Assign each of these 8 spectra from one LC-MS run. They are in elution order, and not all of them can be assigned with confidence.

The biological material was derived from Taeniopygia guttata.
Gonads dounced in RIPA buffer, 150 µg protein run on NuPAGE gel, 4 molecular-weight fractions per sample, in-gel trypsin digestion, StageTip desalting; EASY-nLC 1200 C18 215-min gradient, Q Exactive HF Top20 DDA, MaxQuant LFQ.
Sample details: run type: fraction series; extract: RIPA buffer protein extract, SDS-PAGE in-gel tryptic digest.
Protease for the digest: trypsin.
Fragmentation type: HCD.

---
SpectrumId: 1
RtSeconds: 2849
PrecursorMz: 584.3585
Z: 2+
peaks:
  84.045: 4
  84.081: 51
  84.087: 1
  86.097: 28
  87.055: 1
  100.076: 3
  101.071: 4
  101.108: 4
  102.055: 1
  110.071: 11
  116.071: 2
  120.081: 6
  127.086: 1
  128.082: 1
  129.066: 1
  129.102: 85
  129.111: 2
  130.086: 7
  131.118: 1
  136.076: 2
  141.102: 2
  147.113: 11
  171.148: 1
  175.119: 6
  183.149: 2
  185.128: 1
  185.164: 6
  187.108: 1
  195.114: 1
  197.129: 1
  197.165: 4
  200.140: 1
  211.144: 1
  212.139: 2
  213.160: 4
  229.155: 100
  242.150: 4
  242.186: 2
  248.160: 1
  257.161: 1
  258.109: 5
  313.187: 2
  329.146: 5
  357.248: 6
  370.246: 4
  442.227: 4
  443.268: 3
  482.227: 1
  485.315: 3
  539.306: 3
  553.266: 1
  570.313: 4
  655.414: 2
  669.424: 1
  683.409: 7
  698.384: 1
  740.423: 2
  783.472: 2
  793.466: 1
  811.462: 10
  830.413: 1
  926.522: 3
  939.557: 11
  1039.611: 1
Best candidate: KIQEAIGAKPL, probability 99%
Peaks accounted for: imm. E-H2O at 84.045, imm. K-NH3 at 84.081, imm. L/I at 86.097, imm. Q at 101.071, a1 at 101.108, imm. E at 102.055, int GA at 129.066, int AI at 185.128, int AK at 200.140, y2-H2O at 211.144, y2 at 229.155, int IQ at 242.150, b2 at 242.186, int GAK at 257.161, int QE at 258.109, int AIGA at 313.187, int QEA at 329.146, y3 at 357.248, b3 at 370.246, int IQEA at 442.227, y5 at 485.315, a6 at 655.414, y7 at 669.424, b6 at 683.409, b7 at 740.423, a8 at 783.472, b8-H2O at 793.466, b8 at 811.462, y9 at 926.522, b9 at 939.557, y10 at 1039.611

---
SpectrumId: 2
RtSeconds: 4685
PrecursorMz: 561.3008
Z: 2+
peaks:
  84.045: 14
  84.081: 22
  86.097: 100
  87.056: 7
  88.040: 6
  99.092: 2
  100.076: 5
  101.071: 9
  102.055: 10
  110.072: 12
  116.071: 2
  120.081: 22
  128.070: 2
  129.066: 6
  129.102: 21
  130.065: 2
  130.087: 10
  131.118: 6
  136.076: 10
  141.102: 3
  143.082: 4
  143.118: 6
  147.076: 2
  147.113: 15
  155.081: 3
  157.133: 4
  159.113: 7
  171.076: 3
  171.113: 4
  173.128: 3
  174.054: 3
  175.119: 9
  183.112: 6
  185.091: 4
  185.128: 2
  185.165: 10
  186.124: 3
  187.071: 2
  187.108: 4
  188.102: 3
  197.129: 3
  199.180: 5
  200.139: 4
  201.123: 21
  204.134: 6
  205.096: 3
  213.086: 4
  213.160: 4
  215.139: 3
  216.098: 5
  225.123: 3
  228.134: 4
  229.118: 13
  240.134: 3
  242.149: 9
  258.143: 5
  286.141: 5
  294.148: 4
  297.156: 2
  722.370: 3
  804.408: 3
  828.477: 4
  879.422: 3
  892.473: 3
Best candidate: VEGLTDVIM(+15.99)K isolated at M+1, probability 60%
Peaks accounted for: imm. E-H2O at 84.045, imm. K-NH3 at 84.081, imm. L/I at 86.097, imm. D at 88.040, imm. E at 102.055, y1-H2O at 129.102, y1-NH3 at 130.087, y1 at 147.113, a2 at 201.123, b2 at 229.118, a3 at 258.143, b3 at 286.141, y2 at 294.148, y6 at 722.370, y8-CH4SO at 828.477, y8 at 892.473

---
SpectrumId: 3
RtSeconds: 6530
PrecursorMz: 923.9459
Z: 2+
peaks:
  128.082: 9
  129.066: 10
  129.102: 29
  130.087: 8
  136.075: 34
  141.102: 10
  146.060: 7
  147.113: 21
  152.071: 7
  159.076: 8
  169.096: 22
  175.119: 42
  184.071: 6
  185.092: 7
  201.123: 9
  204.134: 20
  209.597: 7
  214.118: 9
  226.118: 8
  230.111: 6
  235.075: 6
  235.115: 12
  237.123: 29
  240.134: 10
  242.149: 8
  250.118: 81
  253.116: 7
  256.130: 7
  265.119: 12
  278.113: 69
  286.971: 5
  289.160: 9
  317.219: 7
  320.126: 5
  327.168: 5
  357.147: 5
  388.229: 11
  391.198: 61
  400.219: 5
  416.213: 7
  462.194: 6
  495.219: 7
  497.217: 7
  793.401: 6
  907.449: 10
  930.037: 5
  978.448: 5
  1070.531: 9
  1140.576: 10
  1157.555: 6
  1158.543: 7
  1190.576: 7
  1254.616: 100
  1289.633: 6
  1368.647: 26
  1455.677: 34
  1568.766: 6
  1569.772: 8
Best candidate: NYLSNPSYNYEIVNR isolated at M+1, probability 99%
Peaks accounted for: imm. Y at 136.075, y1 at 175.119, int PS at 185.092, int LS at 201.123, int VN at 214.118, a2 at 250.118, b2 at 278.113, y2 at 289.160, y3 at 388.229, b3 at 391.198, int NPSY at 462.194, y7 at 907.449, y8 at 1070.531, y9 at 1157.555, y10 at 1254.616, y11 at 1368.647, y12 at 1455.677, y13 at 1568.766, y13 isotope at 1569.772

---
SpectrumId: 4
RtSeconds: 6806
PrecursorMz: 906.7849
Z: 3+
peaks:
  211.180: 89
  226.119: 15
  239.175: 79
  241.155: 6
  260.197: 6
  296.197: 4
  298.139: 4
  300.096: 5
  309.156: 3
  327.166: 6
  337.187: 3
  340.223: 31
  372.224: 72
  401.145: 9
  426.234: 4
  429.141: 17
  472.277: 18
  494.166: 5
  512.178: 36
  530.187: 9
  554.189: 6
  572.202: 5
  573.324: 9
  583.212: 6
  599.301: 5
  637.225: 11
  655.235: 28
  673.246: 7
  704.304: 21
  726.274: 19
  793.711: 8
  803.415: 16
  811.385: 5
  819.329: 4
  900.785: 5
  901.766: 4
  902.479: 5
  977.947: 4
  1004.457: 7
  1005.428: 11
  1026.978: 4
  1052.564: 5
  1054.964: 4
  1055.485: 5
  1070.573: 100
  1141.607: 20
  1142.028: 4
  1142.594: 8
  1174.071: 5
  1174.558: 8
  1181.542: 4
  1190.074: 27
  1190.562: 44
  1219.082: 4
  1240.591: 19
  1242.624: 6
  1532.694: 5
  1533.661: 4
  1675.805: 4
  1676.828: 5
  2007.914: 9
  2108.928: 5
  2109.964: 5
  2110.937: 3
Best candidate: (+26.02)-VLTPTQVQHRPTSIEWDGC(+57.02)DPQK, probability 35%
Peaks accounted for: a2 at 211.180, int PQ at 226.119, b2 at 239.175, int PTQ-H2O at 309.156, int PTQ at 327.166, b3 at 340.223, y3 at 372.224, int PTQV at 426.234, y6 at 704.304, y20 3+ at 793.711, y7 at 819.329, prec-H2O 3+ at 900.785, y8 at 1005.428, y17 2+ at 1026.978, b20 2+ at 1174.071, y20-NH3 2+ at 1181.542, y20 2+ at 1190.074, y21 2+ at 1240.591, y13 at 1532.694

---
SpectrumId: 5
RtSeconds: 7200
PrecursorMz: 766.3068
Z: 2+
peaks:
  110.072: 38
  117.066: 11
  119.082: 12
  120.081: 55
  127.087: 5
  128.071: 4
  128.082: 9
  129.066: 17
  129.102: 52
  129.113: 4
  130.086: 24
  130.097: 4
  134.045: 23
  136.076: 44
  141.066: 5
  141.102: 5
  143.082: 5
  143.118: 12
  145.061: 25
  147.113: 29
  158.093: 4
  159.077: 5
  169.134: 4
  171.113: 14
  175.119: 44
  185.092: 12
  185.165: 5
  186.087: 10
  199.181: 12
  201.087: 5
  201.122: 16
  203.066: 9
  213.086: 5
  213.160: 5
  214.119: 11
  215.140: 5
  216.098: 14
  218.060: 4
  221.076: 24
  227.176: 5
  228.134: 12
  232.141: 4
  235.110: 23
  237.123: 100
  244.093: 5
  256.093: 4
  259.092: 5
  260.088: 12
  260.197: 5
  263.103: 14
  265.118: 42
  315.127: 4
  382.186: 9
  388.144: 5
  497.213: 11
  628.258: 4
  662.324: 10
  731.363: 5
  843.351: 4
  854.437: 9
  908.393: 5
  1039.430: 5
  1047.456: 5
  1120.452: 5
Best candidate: TYFPHFDMSQGSD, probability 99%
Peaks accounted for: imm. H at 110.072, int GS-CO at 117.066, imm. F at 120.081, y1 at 134.045, imm. Y at 136.076, int GS at 145.061, int QG-CO at 158.093, int QG at 186.087, y2-H2O at 203.066, int SQ at 216.098, y2 at 221.076, int FD-CO at 235.110, a2 at 237.123, y3-H2O at 260.088, int FD at 263.103, b2 at 265.118, int FPH at 382.186, y4-H2O at 388.144, int PHFD at 497.213, int PHFDM at 628.258, b7 at 908.393, b8 at 1039.430, y10 at 1120.452

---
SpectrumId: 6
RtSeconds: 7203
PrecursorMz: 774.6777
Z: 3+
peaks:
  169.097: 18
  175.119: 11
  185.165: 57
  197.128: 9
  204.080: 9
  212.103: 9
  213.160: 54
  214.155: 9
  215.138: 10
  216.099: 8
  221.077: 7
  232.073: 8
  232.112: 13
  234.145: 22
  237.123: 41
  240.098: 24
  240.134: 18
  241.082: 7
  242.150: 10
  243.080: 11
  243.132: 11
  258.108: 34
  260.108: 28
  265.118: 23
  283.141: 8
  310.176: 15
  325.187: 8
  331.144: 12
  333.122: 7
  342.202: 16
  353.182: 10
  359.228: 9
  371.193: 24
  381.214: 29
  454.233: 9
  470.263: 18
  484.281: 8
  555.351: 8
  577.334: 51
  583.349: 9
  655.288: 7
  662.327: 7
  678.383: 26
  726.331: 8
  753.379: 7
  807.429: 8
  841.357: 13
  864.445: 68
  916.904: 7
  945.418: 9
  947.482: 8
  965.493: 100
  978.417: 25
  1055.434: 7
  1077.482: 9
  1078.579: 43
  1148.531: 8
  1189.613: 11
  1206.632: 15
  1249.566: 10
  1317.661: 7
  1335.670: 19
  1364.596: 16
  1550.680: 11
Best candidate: VC(+57.02)ATGPNAWDTAVHDASEEYK isolated at M+1, probability 99%
Peaks accounted for: a2 at 232.112, b2 at 260.108, y2 at 310.176, b3 at 331.144, y5 at 655.288, y6 at 726.331, y7 at 841.357, y16 2+ at 916.904, y17 2+ at 945.418, y8 at 978.417, b10-NH3 at 1055.434, y9 at 1077.482, y10 at 1148.531, y11 at 1249.566, y12 at 1364.596, y13 at 1550.680

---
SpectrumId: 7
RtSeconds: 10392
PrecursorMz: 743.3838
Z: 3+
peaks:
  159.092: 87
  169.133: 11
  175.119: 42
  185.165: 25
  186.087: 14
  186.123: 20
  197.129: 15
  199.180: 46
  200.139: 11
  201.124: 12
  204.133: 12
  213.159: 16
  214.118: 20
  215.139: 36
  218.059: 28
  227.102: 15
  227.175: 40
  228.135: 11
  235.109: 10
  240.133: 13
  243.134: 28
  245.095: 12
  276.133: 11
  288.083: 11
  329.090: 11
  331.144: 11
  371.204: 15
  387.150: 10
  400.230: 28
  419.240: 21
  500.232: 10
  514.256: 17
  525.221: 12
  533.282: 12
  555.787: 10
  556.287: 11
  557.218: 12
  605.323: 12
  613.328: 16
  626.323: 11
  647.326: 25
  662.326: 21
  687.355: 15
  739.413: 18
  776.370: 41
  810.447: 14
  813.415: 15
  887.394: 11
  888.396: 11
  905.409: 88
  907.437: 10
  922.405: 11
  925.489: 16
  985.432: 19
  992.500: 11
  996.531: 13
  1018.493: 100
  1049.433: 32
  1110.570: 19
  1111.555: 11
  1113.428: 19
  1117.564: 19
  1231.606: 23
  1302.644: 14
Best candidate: RKDPELWANVLEENNPFR isolated at M+1, probability 99%
Peaks accounted for: imm. W at 159.092, y1 at 175.119, int VL-CO at 185.165, int AN at 186.087, int NV-CO at 186.123, int VL at 213.159, int NV at 214.118, int EL-CO at 215.139, int PE at 227.102, int EL at 243.134, b3 at 400.230, y3 at 419.240, y4 at 533.282, b9 2+ at 555.787, b9 2+ isotope at 556.287, b10 2+ at 605.323, b5 at 626.323, y5 at 647.326, b6 at 739.413, y6 at 776.370, y7-H2O at 887.394, y7-H2O isotope at 888.396, y7 at 905.409, b7 at 925.489, b8 at 996.531, y8 at 1018.493, b9 at 1110.570, y9 at 1117.564, y10 at 1231.606, y11 at 1302.644

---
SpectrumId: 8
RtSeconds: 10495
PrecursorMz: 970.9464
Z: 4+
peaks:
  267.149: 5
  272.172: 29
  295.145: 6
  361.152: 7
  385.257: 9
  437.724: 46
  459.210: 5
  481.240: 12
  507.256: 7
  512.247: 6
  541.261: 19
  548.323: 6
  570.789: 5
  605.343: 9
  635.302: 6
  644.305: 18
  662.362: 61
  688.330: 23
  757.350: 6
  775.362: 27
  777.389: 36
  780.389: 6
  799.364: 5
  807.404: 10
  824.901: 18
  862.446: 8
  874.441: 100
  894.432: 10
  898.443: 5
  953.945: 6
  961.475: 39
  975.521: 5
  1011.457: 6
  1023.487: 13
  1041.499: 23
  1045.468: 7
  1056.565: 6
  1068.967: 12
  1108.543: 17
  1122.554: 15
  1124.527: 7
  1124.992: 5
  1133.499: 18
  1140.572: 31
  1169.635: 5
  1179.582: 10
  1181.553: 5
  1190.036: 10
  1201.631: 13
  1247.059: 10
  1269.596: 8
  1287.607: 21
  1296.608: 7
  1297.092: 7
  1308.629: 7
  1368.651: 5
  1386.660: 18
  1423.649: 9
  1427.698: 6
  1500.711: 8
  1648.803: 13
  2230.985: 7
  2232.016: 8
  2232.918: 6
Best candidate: EISELAHNFVM(+15.99)VNLEDDEEPKDEAFSPDGGYIPR isolated at M+2, probability 99%
Peaks accounted for: y2 at 272.172, int M(+15.99)VN at 361.152, y3 at 385.257, y8 2+ at 437.724, b4 at 459.210, y9 2+ at 481.240, b9-H2O 2+ at 512.247, int PKDEA at 541.261, y4 at 548.323, b10 2+ at 570.789, y5 at 605.343, b11-H2O 2+ at 635.302, b11 2+ at 644.305, y6 at 662.362, int PKDEAF at 688.330, y7 at 777.389, b7 at 780.389, b14 2+ at 807.404, y15 2+ at 824.901, y8 at 874.441, b8 at 894.432, y17 2+ at 953.945, y9 at 961.475, y18 2+ at 1011.457, b9-H2O at 1023.487, b9 at 1041.499, y19 2+ at 1068.967, y10 at 1108.543, b10-H2O at 1122.554, y20-NH3 2+ at 1124.992, y20 2+ at 1133.499, b10 at 1140.572, y11 at 1179.582, y21 2+ at 1190.036, y22 2+ at 1247.059, b11-H2O at 1269.596, b11 at 1287.607, y12 at 1308.629, b12-H2O at 1368.651, b12 at 1386.660, y13 at 1423.649, b13 at 1500.711, y15 at 1648.803, b19 at 2230.985